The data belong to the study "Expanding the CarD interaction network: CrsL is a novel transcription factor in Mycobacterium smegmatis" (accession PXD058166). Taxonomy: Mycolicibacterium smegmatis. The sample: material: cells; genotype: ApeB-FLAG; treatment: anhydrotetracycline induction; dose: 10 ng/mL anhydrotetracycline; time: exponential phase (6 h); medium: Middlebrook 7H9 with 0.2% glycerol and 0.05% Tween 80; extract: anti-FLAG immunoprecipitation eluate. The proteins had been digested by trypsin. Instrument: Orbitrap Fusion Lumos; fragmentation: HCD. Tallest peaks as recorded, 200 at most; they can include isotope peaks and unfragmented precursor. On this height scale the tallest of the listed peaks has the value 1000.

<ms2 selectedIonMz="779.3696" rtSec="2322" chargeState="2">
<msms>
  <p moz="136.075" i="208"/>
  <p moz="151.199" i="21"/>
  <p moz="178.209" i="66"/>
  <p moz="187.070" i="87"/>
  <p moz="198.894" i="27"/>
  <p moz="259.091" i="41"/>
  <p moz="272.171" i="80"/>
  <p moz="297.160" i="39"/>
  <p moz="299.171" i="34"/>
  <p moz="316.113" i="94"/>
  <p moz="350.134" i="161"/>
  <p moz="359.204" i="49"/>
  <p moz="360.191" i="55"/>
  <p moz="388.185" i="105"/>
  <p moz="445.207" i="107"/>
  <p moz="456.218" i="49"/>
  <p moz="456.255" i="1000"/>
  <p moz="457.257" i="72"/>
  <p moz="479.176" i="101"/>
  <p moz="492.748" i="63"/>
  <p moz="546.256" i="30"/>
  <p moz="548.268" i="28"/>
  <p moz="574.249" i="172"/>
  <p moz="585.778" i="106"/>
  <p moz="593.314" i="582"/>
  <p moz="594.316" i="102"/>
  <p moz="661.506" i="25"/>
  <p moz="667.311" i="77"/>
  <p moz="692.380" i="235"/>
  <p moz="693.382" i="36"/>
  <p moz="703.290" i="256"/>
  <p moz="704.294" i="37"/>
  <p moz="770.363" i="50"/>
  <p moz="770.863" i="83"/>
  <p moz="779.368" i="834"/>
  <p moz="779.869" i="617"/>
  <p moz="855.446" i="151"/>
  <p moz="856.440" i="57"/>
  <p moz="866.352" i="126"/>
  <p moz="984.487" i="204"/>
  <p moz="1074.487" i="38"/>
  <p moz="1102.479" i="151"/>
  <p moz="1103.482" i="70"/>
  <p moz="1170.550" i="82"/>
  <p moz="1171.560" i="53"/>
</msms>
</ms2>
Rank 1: [-17.0265]-QLYGEEYVHPSPR
Match probability: 0.99
Calculated mass: 1556.7260 Da
Cleavages seen: 10 of 12
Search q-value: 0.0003
Protein match: DNA topoisomerase 1 (topA, A0R5D9)
Location: 361-373
Organism: Mycolicibacterium smegmatis
Observed mass: 1556.725 Da
Order taken from the database: Q1-L2, P12-R13
Peaks accounted for:
136.075 imm Y
187.070 int(GE)
259.091 int(EE)
272.171 y2
316.113 int(GEE)
350.134 int(YGE)
359.204 y3
360.191 a3
388.185 b3
445.207 b4
456.255 y4
457.257 y4 13C
479.176 int(YGEE)
492.748 y8 2+
546.256 a5
548.268 y9-H2O 2+
574.249 b5
585.778 y10 2+
593.314 y5
594.316 y5 13C
667.311 y11 2+
692.380 y6
693.382 y6 13C
703.290 b6
704.294 b6 13C
770.363 prec-H2O 2+
770.863 prec-H2O 2+ 13C
779.368 prec 2+
779.869 prec 2+ 13C
855.446 y7
866.352 b7
984.487 y8
1074.487 a9
1102.479 b9
1103.482 b9 13C
1170.550 y10
1171.560 y10 13C